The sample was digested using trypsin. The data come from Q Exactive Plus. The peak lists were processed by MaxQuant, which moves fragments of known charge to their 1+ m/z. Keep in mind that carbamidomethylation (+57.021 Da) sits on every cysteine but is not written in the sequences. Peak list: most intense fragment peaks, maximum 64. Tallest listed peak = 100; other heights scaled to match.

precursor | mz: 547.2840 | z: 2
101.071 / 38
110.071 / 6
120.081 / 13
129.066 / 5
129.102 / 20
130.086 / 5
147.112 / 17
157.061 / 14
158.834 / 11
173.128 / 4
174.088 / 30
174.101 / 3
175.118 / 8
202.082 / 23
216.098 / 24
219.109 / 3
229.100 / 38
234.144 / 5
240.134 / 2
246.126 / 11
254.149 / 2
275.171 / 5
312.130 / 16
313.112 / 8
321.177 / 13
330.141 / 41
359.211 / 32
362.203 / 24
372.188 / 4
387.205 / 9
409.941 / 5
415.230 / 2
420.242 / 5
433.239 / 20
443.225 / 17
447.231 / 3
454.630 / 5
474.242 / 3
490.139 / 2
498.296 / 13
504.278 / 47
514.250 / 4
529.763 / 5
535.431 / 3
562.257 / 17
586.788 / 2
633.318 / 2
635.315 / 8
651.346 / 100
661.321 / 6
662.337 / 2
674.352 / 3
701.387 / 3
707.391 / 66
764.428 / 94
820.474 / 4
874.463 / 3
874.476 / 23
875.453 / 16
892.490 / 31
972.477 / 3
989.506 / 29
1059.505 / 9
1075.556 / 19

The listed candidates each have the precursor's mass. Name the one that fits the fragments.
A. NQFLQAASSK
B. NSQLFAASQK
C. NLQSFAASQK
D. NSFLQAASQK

Option B, NSQLFAASQK. Matches (b and y ions) = 3 for A, 11 for B, 8 for C and 8 for D.

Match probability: 99%
Assignments: 147.11 y1; 275.17 y2; 362.20 y3; 433.24 y4; 504.28 y5; 651.35 y6; 764.43 y7; 892.49 y8; 202.08 b2; 330.14 b3; 443.23 b4; 129.10 y1-18; 130.09 y1-17; 415.23 y4-18; 874.48 y8-18; 875.45 y8-17; 312.13 b3-18; 313.11 b3-17; 174.09 a2; 216.10 int(SQ); 101.07 imm. Q; 120.08 imm. F